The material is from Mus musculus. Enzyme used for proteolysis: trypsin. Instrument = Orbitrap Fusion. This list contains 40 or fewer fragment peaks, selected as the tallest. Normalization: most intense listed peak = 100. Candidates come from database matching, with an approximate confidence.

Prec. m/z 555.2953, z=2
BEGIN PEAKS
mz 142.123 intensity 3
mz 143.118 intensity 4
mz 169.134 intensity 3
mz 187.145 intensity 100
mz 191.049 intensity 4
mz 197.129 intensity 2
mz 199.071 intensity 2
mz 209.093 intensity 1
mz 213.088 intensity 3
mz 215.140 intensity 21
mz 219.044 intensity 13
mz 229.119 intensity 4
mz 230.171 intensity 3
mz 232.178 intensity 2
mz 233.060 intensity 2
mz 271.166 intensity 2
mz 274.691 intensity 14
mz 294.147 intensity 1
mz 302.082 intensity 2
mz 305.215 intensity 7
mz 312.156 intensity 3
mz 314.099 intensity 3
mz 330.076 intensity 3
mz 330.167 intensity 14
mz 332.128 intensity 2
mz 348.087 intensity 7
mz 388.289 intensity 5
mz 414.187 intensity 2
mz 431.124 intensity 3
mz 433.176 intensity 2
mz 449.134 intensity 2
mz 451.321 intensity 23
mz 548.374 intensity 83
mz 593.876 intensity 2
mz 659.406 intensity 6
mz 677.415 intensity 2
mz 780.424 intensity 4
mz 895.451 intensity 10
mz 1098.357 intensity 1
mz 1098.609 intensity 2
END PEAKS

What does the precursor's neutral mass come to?
In daltons, 1108.576, from (m/z − 1.00728) × 2.

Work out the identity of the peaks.
ion	m/z
y1	451.321
y2	548.374
y3	677.415
y4	780.424
y5	895.451
b2	215.140
b3	330.167
b4	433.176
y3-H2O	659.406
b2-H2O	197.129
b3-H2O	312.156
a2	187.145
int(DC-CO)	191.049
int(DC)	219.044
int(LD)	229.119
int(CE)	233.060
int(DCE-H2O)	330.076
int(LDC)	332.128
int(DCE)	348.087
whole tag	305.215

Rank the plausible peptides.
TLDCEPK(+304.21) 98%

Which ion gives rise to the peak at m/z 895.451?
m/z 895.451 is identified as y5, representing the last 5 residues (DCEPK), charge 1+.

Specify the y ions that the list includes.
y1, y2, y3, y4 and y5.

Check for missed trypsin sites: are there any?
No, none.

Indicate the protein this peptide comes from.
Glutamine synthetase (Glul, P15105), residues 46 to 52 (shared; other genes: 2).